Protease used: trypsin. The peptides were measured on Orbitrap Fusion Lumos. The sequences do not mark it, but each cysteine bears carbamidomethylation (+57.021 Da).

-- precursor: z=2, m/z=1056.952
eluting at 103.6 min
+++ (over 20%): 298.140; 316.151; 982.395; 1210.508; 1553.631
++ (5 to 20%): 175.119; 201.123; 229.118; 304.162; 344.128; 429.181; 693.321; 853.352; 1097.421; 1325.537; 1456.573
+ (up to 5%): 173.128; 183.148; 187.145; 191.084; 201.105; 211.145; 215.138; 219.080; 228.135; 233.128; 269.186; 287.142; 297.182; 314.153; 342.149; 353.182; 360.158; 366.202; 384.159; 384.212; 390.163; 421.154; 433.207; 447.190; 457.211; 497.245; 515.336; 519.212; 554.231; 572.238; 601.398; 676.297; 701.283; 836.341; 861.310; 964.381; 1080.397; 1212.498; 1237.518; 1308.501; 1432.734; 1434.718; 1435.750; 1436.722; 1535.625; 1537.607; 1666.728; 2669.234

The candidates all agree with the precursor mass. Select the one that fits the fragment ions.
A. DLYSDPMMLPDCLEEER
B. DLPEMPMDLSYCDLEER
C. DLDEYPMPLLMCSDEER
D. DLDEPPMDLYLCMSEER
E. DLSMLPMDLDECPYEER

The answer is E.

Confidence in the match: confident
Matched peaks: 175.119 y1, 183.148 internal-LP-28, 191.084 internal-SM-28, 201.123 a2, 211.145 internal-LP, 219.080 internal-SM, 229.118 b2, 298.140 b3-18, 304.162 y2, 316.151 b3, 344.128 internal-PMD, 360.158 internal-MDL, 390.163 internal-PYE, 421.154 internal-CPY, 429.181 b4-18, 433.207 y3, 447.190 b4, 457.211 internal-LPMD, 519.212 internal-PYEE, 572.238 internal-PMDLD, 676.297 y5-17, 693.321 y5, 701.283 internal-PMDLDE, 853.352 y6, 964.381 y7-18, 982.395 y7, 1080.397 y8-17, 1097.421 y8, 1210.508 y9, 1308.501 y10-17, 1325.537 y10, 1456.573 y11, 1535.625 y12-18, 1553.631 y12, 1666.728 y13